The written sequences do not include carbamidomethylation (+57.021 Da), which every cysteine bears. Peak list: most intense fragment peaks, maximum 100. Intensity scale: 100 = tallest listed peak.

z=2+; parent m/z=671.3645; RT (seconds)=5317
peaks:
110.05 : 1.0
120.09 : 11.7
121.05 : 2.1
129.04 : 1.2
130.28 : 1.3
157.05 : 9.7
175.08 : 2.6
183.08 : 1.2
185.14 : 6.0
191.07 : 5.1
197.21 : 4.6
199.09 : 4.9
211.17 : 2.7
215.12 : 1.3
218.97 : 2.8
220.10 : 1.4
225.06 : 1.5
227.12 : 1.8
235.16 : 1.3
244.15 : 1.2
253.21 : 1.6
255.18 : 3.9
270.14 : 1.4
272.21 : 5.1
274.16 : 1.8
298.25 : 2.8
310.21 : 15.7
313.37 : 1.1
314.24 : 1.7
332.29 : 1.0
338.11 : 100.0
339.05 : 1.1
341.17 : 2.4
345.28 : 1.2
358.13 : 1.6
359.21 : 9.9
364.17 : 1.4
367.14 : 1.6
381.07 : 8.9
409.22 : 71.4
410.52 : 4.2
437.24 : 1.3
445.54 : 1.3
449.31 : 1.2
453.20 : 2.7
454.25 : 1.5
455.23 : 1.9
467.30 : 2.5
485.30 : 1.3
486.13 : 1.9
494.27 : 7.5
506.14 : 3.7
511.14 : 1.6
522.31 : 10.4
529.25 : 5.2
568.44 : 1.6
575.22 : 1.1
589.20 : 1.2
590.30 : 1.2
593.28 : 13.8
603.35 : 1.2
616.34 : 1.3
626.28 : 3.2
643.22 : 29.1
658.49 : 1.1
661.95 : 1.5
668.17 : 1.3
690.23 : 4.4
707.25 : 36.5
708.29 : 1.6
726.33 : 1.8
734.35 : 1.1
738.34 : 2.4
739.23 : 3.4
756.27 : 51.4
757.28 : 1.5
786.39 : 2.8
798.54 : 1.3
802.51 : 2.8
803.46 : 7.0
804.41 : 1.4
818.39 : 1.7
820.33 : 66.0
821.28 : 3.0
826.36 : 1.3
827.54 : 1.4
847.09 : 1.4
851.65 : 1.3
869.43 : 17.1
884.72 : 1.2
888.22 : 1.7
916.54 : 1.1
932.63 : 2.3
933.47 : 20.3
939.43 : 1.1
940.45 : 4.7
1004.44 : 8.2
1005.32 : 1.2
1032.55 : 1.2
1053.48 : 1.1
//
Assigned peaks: 175.08 [y1] | 272.21 [y2] | 359.21 [y3] | 506.14 [y4] | 593.28 [y5] | 707.25 [y6] | 820.33 [y7] | 933.47 [y8] | 467.30 [y8++] | 1004.44 [y9] | 338.11 [b3] | 409.22 [b4] | 522.31 [b5] | 157.05 [y1-H2O] | 255.18 [y2-NH3] | 341.17 [y3-H2O] | 690.23 [y6-NH3] | 802.51 [y7-H2O] | 197.21 [a2] | 310.21 [a3] | 494.27 [a5] | 708.29 [y6 isotope] | 821.28 [y7 isotope] | 1005.32 [y9 isotope]
Interpretation: [-17.0265]-QLLAILNSM[+15.9949]SPR, very high
Mods: cyclisation to pyroglutamate on the N-terminus and oxidation on M9; Elemental formula: C58H100N16O18S; Calculated mass: 1340.7122 Da; Precursor error: +1.7 ppm; Matched intensity: 61%; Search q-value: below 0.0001; From protein: Uncharacterized protein (SPN3US_0022, G5DEB5); Location: 415-426; Measured neutral mass: 1340.714 Da; Residues whose order the peaks leave open: Q1-L3

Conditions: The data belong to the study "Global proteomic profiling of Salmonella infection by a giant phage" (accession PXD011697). The sample material stems from Salmonella phage SPN3US. The proteins were cleaved with trypsin. Measured on Orbitrap Fusion Lumos. Fragment tolerance: 0.5 m/z.